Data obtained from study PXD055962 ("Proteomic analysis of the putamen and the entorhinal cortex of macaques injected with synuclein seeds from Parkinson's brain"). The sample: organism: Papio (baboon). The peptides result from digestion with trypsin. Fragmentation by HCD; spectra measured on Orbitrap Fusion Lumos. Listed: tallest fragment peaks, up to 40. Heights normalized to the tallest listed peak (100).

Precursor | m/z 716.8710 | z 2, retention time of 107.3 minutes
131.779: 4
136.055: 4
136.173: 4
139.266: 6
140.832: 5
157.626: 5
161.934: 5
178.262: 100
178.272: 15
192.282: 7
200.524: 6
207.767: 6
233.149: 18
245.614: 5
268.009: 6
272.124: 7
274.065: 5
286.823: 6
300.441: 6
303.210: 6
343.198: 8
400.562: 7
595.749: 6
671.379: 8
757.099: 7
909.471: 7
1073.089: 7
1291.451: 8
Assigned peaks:
m/z 233.149: y2
m/z 272.124: b3
m/z 343.198: y3-H2O
m/z 671.379: y6-H2O
Call: DGVMDLLTQVQTI
P(correct): 60%
Runners-up: something else [40%]
Measured neutral mass: 1431.727 Da